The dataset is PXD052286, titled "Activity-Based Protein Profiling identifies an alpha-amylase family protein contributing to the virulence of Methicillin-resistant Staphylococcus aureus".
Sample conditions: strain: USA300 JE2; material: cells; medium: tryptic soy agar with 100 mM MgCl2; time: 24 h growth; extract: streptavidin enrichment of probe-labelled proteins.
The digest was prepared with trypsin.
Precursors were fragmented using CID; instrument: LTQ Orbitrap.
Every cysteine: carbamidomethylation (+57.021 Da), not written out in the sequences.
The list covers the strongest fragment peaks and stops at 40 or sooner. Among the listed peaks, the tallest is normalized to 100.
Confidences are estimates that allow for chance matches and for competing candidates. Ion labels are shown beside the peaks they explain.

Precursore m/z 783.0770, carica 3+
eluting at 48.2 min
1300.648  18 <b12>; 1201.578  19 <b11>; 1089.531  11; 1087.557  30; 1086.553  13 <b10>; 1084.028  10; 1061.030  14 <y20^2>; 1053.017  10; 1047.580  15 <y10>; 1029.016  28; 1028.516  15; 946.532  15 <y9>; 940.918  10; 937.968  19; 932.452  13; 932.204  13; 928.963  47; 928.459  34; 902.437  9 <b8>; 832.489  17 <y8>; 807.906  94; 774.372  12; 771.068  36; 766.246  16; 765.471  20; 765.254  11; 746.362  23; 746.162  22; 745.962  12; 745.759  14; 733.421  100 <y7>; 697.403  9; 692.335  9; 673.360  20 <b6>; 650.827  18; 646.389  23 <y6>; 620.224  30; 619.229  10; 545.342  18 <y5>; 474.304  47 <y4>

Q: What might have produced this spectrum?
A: IIDMTVNDLADVTNVSTASIVR (0.99)

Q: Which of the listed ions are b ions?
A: b6, b8, b10, b11 and b12.

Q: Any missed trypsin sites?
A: It has none.

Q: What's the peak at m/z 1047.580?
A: The peak at m/z 1047.580 is y10: the last 10 residues (TNVSTASIVR), charge 1+.